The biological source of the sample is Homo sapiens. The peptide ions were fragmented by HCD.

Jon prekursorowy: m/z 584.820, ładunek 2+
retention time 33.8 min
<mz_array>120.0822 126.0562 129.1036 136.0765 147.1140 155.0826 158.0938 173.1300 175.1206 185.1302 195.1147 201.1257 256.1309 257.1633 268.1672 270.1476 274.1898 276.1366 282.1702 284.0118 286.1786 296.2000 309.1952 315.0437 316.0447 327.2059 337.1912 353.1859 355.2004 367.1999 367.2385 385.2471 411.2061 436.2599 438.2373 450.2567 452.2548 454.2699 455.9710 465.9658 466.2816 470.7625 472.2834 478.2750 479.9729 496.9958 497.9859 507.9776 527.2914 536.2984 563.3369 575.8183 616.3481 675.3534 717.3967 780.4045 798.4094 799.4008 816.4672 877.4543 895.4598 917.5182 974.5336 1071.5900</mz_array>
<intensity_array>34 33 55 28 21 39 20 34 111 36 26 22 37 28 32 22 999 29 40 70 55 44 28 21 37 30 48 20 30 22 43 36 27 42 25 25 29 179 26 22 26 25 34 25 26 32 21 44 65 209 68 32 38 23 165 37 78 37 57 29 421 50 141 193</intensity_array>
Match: PPGTVTQVDVR
Probability: 90%
Molecular formula: C50H85N15O17
Bonds covered: 8 of 10
Residues whose order the peaks leave open: Q7-D9
Peak labels: 274.1898 (y2), 895.4598 (b9), 536.2984 (y10^2), 1071.5900 (y10), 717.3967 (y6), 974.5336 (y9), 175.1206 (y1), 527.2914 (y10-H2O^2), 816.4672 (y7), 917.5182 (y8), 155.0826 (int(PG)), 616.3481 (y5), 256.1309 (int(PGT)), 173.1300 (int(TV-CO)), 575.8183 (prec-H2O^2), 355.2004 (int(PGTV)), 877.4543 (b9-H2O), 452.2548 (b5), 257.1633 (y2-NH3), 195.1147 (b2), 450.2567 (y8-H2O^2), 201.1257 (int(TV)), 353.1859 (b4), 158.0938 (y1-NH3)